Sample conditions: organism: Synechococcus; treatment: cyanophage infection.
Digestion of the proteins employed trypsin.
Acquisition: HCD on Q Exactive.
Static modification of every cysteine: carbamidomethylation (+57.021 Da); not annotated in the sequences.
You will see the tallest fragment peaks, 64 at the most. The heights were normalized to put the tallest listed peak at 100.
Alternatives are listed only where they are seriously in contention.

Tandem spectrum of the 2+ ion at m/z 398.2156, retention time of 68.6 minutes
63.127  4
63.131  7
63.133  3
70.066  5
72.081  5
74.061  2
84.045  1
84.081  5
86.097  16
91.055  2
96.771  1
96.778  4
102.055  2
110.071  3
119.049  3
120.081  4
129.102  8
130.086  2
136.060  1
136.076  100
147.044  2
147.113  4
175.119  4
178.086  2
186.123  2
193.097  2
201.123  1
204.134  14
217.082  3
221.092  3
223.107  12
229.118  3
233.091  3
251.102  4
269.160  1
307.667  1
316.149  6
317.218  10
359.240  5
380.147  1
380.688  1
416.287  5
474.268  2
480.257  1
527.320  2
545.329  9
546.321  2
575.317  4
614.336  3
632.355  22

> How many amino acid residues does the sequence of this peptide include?
Length: 7 residues.

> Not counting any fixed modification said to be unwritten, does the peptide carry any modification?
No, none.

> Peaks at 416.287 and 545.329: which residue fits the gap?
Here the gap is 129.042, a match for glutamate (E) with its residue mass of 129.043.

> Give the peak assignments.
136.076,imm(Y)
632.355,y(6)
86.097,imm(L/I)
204.134,y(2)
223.107,a(2)
317.218,y(3)
545.329,y(5)
129.102,y(1)-H2O
316.149,internal SEV
416.287,y(4)
72.081,imm(V)
84.081,imm(K-NH3)
251.102,b(2)
147.113,y(1)
229.118,internal EV
217.082,internal SE
233.091,b(2)-H2O
186.123,y(2)-H2O
102.055,imm(E)
130.086,y(1)-NH3
527.320,y(5)-H2O
84.045,imm(E-H2O)
201.123,internal EV-CO
380.147,b(3)

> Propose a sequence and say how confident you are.
1. YSEVLGK (0.99)